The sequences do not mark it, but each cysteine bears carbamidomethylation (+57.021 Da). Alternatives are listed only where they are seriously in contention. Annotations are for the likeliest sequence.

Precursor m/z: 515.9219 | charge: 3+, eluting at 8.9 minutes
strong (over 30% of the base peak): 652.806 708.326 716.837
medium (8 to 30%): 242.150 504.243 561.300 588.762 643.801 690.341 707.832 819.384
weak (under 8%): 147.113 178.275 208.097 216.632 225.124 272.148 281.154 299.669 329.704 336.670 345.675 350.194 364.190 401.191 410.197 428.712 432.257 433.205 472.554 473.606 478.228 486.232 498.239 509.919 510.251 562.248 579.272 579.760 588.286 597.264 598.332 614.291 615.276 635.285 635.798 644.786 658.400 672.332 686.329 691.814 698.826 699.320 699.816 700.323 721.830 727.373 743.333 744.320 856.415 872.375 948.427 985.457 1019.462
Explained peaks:
| m/z | ion |
|---|---|
| 147.113 | y1 |
| 432.257 | y3 |
| 216.632 | y3²⁺ |
| 561.300 | y4 |
| 281.154 | y4²⁺ |
| 690.341 | y5 |
| 345.675 | y5²⁺ |
| 819.384 | y6 |
| 410.197 | y6²⁺ |
| 948.427 | y7 |
| 1019.462 | y8 |
| 588.286 | y9²⁺ |
| 652.806 | y10²⁺ |
| 716.837 | y11²⁺ |
| 478.228 | y11³⁺ |
| 242.150 | b2 |
| 598.332 | b5 |
| 299.669 | b5²⁺ |
| 727.373 | b6 |
| 364.190 | b6²⁺ |
| 856.415 | b7 |
| 428.712 | b7²⁺ |
| 985.457 | b8 |
| 700.323 | b11²⁺ |
| 272.148 | y4-H2O²⁺ |
| 672.332 | y5-H2O |
| 336.670 | y5-H2O²⁺ |
| 401.191 | y6-H2O²⁺ |
| 643.801 | y10-H2O²⁺ |
| 707.832 | y11-H2O²⁺ |
| 708.326 | y11-NH3²⁺ |
| 225.124 | b2-NH3 |
| 691.814 | b11-NH3²⁺ |
| 509.919 | precursor-H2O³⁺ |
| 510.251 | precursor-NH3³⁺ |
| 486.232 | int(ERAE) |
Possible sequences:
1. LQERAEEEEREK (confidence 99%)
Theoretical neutral mass: 1544.7431 Da
Explained intensity: 83%
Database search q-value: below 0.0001
Protein: Nuclear speckle splicing regulatory protein 1 (NSRP1, Q9H0G5)
Protein positions: 152-163
Observed mass: 1544.744 Da
Order taken from the database: R10-E11

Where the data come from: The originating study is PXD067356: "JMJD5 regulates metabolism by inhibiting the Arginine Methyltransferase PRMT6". The study's record names Homo sapiens and Mus musculus. The sample: genotype: JMJD5 wild type. Peptides were produced with trypsin as the protease. Fragment spectra were generated by HCD and measured on Orbitrap Fusion Lumos.